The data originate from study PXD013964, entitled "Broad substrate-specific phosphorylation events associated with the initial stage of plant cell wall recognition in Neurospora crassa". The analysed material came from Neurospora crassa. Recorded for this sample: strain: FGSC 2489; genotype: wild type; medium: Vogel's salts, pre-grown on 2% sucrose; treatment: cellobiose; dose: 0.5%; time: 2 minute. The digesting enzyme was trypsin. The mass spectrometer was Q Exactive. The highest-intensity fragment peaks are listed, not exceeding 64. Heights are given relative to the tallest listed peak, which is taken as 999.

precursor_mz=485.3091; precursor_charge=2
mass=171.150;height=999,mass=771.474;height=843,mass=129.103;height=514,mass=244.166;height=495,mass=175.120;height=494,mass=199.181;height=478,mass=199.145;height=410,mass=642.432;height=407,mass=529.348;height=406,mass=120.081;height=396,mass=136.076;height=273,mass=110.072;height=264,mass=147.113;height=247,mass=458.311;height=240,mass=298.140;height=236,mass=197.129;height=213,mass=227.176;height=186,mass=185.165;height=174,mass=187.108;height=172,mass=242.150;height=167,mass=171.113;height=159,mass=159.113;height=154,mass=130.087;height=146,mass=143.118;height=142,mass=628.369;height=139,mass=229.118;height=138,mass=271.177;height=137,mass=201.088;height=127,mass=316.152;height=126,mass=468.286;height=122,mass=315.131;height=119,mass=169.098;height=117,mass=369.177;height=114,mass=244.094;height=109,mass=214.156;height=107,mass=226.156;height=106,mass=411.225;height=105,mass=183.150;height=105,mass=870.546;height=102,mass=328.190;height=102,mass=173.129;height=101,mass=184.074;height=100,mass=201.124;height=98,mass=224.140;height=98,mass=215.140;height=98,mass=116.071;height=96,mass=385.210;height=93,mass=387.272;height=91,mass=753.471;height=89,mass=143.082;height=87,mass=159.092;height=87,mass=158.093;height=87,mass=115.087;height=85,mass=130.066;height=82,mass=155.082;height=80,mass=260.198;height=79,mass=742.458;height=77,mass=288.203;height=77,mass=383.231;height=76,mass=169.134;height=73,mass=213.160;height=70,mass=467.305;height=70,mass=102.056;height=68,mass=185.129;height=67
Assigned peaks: 175.120: y1 +R | 288.203: y2 +L | 387.272: y3 +V | 458.311: y4 +A | 529.348: y5 +A | 642.432: y6 +L | 771.474: y7 +E | 870.546: y8 +V | 199.145: b2 +VV | 328.190: b3 +E | 158.093: y1-NH3 | 271.177: y2-NH3 | 753.471: y7-H2O | 171.150: a2 | 242.150: internal AAV | 385.210: internal ELAA | 102.056: E immonium
Putative IDs:
- VVELAAVLR	0.99
Mods: none
Molecular formula: C44H80N12O12
Share of listed intensity explained: 40%
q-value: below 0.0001
Source protein: Nucleoporin NUP49/NSP49 (NCU07655, Q7SAX7)
Order not shown by the fragments: none